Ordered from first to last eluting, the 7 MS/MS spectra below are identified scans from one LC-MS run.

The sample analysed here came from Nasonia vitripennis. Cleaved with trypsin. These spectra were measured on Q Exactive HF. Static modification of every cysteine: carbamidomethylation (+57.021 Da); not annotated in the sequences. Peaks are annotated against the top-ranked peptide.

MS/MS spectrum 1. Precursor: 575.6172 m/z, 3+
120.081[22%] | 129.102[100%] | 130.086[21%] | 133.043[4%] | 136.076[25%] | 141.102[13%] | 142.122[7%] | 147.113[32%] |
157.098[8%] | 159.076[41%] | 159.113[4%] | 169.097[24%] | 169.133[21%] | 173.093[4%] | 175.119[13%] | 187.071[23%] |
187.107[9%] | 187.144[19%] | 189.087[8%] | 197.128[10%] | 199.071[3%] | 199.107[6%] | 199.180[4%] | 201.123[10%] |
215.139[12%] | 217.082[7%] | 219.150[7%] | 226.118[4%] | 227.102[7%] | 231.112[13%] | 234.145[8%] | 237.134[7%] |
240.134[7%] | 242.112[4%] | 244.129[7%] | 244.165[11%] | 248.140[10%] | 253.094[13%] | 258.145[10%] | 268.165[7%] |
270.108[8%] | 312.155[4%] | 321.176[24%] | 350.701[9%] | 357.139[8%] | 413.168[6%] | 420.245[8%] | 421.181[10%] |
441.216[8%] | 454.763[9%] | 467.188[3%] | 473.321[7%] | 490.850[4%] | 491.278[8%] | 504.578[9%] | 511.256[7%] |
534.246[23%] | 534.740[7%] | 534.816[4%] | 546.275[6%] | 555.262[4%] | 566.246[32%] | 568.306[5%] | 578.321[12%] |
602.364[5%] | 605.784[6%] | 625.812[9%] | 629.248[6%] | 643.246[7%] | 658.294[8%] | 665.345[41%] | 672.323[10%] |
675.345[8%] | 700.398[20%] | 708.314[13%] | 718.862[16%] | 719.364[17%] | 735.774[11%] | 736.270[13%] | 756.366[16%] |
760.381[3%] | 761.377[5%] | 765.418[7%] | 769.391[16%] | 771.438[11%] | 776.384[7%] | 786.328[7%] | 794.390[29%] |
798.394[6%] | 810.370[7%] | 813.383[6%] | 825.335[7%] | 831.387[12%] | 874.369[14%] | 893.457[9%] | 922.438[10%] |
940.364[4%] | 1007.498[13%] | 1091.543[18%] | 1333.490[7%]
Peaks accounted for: y1 +K 147.113 | y2 +S 234.145 | y3 +S 321.176 | y4 +V 420.245 | y5 +A 491.278 | y6 +S 578.321 | y7 +S 665.345 | y8 +E 794.390 | y9 +V 893.457 | y10 +N 1007.498 | y11(2+) +K 568.306 | y12(2+) +D 625.812 | y13(2+) +V 675.345 | y14(2+) +S 718.862 | y15(2+) +T 769.391 | b2 +DA 187.071 | b8 831.387 | y1-H2O 129.102 | y1-NH3 130.086 | y8-H2O 776.384 | y15-H2O(2+) 760.381 | b3-H2O 270.108 | b4-H2O 357.139 | b8-H2O 813.383 | a2 159.076 | int(SAV-H2O) 240.134 | int(SAV) 258.145 | y14(2+) M+1 719.364
What it could be:
1. DATSVDKNVESSAVSSK isolated at M+1, 0.99

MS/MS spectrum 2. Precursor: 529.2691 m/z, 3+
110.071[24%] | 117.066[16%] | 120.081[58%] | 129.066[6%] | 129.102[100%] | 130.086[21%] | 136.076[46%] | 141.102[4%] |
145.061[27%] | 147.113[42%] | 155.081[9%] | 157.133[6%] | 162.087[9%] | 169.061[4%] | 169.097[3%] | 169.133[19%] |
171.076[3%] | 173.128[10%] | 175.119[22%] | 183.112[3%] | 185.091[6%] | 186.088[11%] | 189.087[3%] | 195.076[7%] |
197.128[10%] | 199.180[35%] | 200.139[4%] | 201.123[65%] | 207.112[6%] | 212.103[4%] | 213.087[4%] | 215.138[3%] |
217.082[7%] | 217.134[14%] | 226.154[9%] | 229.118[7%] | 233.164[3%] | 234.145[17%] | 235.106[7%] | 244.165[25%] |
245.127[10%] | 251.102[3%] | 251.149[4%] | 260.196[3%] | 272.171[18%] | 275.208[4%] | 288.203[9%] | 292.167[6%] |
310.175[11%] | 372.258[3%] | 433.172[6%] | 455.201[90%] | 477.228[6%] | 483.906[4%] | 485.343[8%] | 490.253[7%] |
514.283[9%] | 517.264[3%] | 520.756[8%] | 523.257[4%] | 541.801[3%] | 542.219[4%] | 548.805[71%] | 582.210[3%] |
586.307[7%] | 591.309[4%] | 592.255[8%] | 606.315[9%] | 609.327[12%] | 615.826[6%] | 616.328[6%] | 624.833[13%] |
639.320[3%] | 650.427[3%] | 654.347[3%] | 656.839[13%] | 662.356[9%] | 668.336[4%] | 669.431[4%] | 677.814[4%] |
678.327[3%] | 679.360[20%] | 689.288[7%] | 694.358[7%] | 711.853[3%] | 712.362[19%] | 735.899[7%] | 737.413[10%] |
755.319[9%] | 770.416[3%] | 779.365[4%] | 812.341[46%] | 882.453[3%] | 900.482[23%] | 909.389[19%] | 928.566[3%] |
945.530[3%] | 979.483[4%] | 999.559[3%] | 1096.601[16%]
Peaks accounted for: y1 +K 147.113 | y2 +Y 310.175 | y5 +EGI 609.327 | y6 +K 737.413 | y7 +Y 900.482 | y8 +V 999.559 | y9 +P 1096.601 | y9(2+) 548.805 | y10(2+) +D 606.315 | y11(2+) +T 656.839 | b2 +SG 145.061 | y1-H2O 129.102 | y1-NH3 130.086 | y2-H2O 292.167 | y5-H2O 591.309 | y12-NH3(2+) 712.362 | a2 117.066 | a3 245.127 | prec-NH3(3+) 523.257 | Y immonium 136.076
What it could be:
1. SGQTDPVYKEGIYK isolated at M+1, 0.99

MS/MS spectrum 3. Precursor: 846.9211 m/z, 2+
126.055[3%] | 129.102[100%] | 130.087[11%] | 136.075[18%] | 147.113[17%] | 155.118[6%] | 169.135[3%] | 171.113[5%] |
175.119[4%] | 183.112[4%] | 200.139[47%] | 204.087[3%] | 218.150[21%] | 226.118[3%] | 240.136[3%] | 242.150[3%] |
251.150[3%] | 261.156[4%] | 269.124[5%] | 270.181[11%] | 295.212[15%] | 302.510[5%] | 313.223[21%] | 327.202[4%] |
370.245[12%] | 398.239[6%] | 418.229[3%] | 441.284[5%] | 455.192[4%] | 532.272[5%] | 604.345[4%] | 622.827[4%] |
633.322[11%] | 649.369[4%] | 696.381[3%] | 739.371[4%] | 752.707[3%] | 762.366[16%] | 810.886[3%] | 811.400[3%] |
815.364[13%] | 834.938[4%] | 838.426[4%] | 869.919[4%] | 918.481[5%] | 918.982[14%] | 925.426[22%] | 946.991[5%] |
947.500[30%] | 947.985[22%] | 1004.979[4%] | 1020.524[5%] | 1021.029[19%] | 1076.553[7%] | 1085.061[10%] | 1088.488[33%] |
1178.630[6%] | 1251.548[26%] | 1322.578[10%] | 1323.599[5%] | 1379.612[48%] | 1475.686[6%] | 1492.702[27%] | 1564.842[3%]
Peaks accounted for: y1 +K 147.113 | y2 +A 218.150 | y4 +AE 418.229 | y5 +N 532.272 | y6 +T 633.322 | y7 +E 762.366 | y8 +Y 925.426 | y9 +Y 1088.488 | y10 +Y 1251.548 | y11 +A 1322.578 | y12 +G 1379.612 | y13 +I 1492.702 | b2 +AK 200.139 | b3 +I 313.223 | b4 +G 370.245 | b5 +A 441.284 | b6 +Y 604.345 | y1-H2O 129.102 | y1-NH3 130.087 | b2-NH3 183.112 | b3-H2O 295.212 | int(IG) 171.113 | int(IGA) 242.150 | int(GAYY) 455.192 | Y immonium 136.075
What it could be:
1. AKIGAYYYETNAEAK isolated at M+1, 0.99

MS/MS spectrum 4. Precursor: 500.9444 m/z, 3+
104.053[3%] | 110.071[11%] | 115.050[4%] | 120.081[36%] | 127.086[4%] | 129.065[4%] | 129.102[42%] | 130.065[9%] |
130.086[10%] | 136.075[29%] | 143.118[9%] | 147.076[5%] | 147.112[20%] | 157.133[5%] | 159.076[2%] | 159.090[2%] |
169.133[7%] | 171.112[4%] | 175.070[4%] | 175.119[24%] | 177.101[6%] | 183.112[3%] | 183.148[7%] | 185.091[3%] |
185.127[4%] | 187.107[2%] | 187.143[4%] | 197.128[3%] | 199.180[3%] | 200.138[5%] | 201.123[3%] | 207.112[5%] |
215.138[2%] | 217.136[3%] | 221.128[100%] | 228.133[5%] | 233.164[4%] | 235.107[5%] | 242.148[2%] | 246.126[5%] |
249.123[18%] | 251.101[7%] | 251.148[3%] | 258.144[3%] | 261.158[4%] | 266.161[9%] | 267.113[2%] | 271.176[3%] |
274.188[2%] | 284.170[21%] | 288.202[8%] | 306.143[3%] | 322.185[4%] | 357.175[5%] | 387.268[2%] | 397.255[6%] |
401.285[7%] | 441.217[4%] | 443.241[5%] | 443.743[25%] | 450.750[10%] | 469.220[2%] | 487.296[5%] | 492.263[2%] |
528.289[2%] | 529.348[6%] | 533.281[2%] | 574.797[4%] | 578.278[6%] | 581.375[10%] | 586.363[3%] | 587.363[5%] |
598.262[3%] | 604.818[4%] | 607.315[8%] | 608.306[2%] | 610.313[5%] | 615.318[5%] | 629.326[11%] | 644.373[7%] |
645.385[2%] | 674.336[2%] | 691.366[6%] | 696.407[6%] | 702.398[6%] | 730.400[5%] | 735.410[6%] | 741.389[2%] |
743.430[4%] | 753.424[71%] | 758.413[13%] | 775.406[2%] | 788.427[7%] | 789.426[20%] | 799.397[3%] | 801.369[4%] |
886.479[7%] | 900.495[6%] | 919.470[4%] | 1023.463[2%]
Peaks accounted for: y1 +R 175.119 | y2 +L 288.202 | y3 +L 401.285 | y4 +Q 529.348 | y5 +D 644.373 | y6 +N 758.413 | b6 629.326 | y2-NH3 271.176 | y6-NH3 741.389 | y8-NH3(2+) 492.263
What it could be:
1. LKGSNELNDQLLR isolated at M+1, 0.90

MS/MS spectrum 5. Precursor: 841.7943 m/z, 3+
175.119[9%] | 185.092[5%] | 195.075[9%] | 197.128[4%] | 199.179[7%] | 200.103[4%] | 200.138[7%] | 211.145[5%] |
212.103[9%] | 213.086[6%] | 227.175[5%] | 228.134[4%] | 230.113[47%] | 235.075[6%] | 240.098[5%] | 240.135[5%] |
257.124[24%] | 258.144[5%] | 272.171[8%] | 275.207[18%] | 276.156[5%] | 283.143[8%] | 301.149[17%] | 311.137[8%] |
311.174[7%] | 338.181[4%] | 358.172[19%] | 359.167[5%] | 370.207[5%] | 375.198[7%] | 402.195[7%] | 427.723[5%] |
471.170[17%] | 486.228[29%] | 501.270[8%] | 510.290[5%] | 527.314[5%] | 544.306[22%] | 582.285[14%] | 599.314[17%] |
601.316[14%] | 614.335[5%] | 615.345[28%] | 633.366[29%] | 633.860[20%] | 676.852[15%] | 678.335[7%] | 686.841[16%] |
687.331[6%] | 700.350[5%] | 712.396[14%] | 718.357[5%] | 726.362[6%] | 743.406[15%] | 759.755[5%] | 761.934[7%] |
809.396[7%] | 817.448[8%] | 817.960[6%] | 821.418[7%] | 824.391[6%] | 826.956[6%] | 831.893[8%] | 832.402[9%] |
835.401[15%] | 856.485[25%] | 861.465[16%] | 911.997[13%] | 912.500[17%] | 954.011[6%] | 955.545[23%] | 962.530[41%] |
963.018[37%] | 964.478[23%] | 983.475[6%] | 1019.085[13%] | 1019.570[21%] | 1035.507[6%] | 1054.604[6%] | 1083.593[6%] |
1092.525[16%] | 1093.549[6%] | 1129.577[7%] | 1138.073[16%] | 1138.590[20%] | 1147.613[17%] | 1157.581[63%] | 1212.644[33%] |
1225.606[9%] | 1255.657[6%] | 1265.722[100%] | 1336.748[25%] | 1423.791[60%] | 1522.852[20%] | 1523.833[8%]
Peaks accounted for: y2 +KK 275.207 | y5 +GPD 544.306 | y6 +A 615.345 | y7 +Q 743.406 | y8 +L 856.485 | y9 +V 955.545 | y12 +PNV 1265.722 | y12(2+) 633.366 | y13 +A 1336.748 | y14 +S 1423.791 | y14(2+) 712.396 | y15 +V 1522.852 | y15(2+) 761.934 | y17(2+) +AQ 861.465 | y18(2+) +T 911.997 | y19(2+) +T 962.530 | y20(2+) +I 1019.085 | b2 +TQ 230.113 | b3 +Q 358.172 | b4 +Q 486.228 | b5 +I 599.314 | b6 +T 700.350 | y16-NH3(2+) 817.448 | y19-NH3(2+) 954.011 | b2-H2O 212.103 | b2-NH3 213.086 | b5-NH3 582.285 | b9-NH3 983.475 | int(AQ) 200.103 | int(QV-CO) 200.138 | int(QV) 228.134 | int(VSA-H2O) 240.135 | int(QQ) 257.124 | int(VSA) 258.144 | int(TAQ) 301.149 | int(QQI) 370.207 | int(TTAQ) 402.195 | y18(2+) M+1 912.500
What it could be:
1. TQQQITTAQVSAPNVVLQAGPDKK isolated at M+1, 0.95
2. TQQQITTAQ[+0.9840]VSAPNVVLQAGPDKK, 0.05
Either deamidation, or the instrument picked a heavier isotope.

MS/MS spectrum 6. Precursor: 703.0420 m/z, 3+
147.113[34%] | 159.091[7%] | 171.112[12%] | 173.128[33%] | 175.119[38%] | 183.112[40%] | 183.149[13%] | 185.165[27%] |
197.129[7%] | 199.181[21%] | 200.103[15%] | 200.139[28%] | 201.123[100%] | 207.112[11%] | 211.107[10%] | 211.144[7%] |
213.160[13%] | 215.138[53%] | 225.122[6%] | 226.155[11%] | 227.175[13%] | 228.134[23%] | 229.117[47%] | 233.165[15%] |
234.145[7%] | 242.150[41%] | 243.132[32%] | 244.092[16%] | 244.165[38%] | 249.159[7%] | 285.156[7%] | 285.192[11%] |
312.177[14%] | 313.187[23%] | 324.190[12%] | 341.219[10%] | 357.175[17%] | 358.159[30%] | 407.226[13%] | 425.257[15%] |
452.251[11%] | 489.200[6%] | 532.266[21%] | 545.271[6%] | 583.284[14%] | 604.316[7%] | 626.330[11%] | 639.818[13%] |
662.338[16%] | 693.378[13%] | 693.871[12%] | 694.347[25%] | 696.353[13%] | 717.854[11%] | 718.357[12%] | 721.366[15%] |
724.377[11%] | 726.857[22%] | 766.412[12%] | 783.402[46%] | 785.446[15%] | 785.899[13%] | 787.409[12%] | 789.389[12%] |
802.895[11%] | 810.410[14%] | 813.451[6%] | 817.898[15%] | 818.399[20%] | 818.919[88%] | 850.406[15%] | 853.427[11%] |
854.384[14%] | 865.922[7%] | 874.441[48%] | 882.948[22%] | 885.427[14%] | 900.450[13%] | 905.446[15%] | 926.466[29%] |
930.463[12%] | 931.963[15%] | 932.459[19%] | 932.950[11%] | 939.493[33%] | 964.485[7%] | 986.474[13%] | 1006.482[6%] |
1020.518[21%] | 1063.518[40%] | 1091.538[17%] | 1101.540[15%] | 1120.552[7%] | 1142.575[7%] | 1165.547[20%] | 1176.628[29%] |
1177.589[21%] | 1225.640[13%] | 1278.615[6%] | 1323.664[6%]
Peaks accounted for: y1 +R 175.119 | y2 +H 312.177 | y3 +I 425.257 | y7 926.466 | y8 +H 1063.518 | y8(2+) 532.266 | y10 +FL 1323.664 | y10(2+) 662.338 | y11(2+) +E 726.857 | y12(2+) +L 783.402 | y13(2+) +A 818.919 | y14(2+) +Q 882.948 | y15(2+) +L 939.493 | b2 +EV 229.117 | y11-H2O(2+) 717.854 | y11-NH3(2+) 718.357 | y13-NH3(2+) 810.410 | y14-NH3(2+) 874.441 | b2-H2O 211.107 | b3-H2O 324.190 | b4-H2O 452.251 | a2 201.123 | int(LQA) 313.187 | int(VLQ) 341.219
What it could be:
1. EVLQALEFLHCNQVIHR isolated at M+1, 0.99

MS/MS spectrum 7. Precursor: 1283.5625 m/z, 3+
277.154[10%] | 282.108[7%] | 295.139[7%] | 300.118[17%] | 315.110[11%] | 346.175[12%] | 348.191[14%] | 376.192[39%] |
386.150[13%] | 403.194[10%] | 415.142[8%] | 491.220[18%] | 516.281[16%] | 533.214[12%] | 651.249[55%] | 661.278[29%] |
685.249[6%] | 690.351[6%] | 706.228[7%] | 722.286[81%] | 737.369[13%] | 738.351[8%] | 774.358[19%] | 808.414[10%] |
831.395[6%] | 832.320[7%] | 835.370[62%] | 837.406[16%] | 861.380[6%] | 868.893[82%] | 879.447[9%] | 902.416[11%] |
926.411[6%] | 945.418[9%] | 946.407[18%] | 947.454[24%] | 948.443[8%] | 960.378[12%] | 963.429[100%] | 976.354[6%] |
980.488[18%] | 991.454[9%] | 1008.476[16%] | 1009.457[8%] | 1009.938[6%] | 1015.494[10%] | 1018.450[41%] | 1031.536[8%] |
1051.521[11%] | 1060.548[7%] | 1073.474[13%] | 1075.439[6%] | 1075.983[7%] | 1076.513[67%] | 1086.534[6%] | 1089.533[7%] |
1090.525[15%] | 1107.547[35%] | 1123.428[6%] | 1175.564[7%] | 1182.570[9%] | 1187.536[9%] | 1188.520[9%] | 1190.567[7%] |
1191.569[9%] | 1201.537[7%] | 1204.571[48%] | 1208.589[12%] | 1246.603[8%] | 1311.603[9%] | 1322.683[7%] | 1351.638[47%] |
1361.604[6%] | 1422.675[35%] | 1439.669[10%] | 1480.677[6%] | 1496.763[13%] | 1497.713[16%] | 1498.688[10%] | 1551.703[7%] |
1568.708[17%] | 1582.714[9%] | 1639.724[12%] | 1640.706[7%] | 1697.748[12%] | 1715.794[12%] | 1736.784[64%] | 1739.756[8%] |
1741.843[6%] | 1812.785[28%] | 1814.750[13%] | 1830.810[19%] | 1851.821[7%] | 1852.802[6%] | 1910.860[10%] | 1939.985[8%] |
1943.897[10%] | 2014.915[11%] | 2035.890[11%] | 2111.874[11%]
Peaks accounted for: y4 376.192 | y5 +D 491.220 | y6 +C 651.249 | y7 +A 722.286 | y8 +L 835.370 | y9 +Q 963.429 | y10 +I 1076.513 | y11 +Q 1204.571 | y12 +F 1351.638 | y13 +A 1422.675 | y14 +C 1582.714 | y15 +G 1639.724 | y16 +P 1736.784 | y16(2+) 868.893 | y17 +D 1851.821 | y17(2+) 926.411 | y19 +PS 2035.890 | y19(2+) 1018.450 | b2 +YL 277.154 | b3 +A 348.191 | b6 +VDQ 690.351 | b7 +F 837.406 | b9 +GN 1008.476 | b10 +V 1107.547 | b11 +T 1208.589 | b14 +CEA 1568.708 | b15 +E 1697.748 | b16 +D 1812.785 | b19 +PSD 2111.874 | y9-H2O 945.418 | y9-NH3 946.407 | y11-NH3 1187.536 | y19-NH3(2+) 1009.938 | b9-NH3 991.454 | b10-H2O 1089.533 | b10-NH3 1090.525 | b11-NH3 1191.569 | a9 980.488 | int(DPS-H2O) 282.108 | int(DPS) 300.118 | int(PGC) 315.110 | int(PGCA) 386.150 | int(DPSD) 415.142 | int(PGCAF) 533.214 | int(PGCAFQ) 661.278
What it could be:
1. YLAVDQFGNVTCEAEDPSDPGCAFQIQLACDGSGR isolated at M+1, 0.99